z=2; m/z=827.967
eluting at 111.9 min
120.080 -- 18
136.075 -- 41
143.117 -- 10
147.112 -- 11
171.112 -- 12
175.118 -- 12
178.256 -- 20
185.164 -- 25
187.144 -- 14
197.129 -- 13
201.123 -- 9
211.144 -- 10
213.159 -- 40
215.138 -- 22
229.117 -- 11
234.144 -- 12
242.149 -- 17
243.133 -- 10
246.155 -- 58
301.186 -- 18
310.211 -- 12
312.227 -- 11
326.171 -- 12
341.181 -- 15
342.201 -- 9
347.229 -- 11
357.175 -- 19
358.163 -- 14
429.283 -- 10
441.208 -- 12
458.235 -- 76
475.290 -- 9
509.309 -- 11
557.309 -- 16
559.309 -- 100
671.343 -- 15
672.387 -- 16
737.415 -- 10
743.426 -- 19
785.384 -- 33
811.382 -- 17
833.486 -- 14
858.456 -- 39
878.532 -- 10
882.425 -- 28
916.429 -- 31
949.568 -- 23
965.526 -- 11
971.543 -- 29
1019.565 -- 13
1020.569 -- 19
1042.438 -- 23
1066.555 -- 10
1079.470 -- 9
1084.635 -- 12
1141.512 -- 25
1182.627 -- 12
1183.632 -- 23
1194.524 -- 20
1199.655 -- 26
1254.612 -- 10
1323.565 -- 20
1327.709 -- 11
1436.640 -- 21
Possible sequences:
  LTIQDLLDAIPDISK - 99%
Chemical formula: C74H127N17O25; Theoretical neutral mass: 1653.9189 Da; Share of listed intensity explained: 32%; Bond coverage: 12 of 14; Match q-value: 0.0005; Observed mass: 1653.919 Da
Fragment ions: 559.31 [y5+], 858.46 [y8+], 971.54 [y9+], 1199.66 [y11+], 215.14 [b2+], 357.18 [internal IQD], 743.43 [y7+], 672.39 [y6+], 187.14 [a2+], 197.13 [b2-H2O+], 1084.64 [y10+], 1182.63 [y11-NH3+], 310.21 [b3-H2O+], 234.14 [y2+], 326.17 [internal IPD], 347.23 [y3+], 1327.71 [y12+], 965.53 [b9-H2O+], 147.11 [y1+], 342.20 [internal DLL]

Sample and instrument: Experimental condition: organism: Saccharomyces cerevisiae. The sample was digested using trypsin. Frag. method: HCD.